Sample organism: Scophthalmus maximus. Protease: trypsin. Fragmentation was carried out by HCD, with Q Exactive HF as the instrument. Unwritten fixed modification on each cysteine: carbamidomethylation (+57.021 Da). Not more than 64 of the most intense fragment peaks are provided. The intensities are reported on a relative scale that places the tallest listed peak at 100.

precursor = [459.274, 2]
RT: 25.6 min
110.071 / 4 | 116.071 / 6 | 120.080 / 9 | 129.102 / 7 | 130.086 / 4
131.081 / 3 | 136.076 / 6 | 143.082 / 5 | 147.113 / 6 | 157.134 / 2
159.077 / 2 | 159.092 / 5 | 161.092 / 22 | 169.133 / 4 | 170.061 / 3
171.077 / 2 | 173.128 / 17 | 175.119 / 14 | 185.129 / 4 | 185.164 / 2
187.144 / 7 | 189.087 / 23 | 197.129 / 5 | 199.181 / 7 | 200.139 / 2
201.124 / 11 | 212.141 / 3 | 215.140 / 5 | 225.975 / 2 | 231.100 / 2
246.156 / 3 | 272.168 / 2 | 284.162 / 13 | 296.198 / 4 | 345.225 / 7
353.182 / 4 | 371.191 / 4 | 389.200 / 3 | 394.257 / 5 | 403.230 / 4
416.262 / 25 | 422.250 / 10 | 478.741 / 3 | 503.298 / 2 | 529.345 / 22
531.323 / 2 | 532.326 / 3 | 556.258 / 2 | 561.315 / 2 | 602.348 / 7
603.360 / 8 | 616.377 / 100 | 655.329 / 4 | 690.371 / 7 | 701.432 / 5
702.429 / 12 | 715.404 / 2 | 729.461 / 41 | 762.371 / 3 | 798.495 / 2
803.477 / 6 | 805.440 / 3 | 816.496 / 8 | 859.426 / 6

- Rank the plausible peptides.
  TSISLAVAR
Probability: 0.99

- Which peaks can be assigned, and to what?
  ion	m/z
y1	175.119
y2	246.156
y3	345.225
y4	416.262
y5	529.345
y6	616.377
y7	729.461
y8	816.496
b2	189.087
b4	389.200
b2-H2O	171.077
b3-H2O	284.162
b4-H2O	371.191
a2	161.092
LA-CO internal	157.134
SI-CO internal	173.128
LA internal	185.129
SI internal	201.124

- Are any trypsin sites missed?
  Missed sites: 0.

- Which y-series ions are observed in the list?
  y1, y2, y3, y4, y5, y6, y7 and y8.

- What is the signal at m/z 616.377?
  m/z: 616.377 | Ion: y6 | Description: the last 6 residues (SLAVAR), charge 1+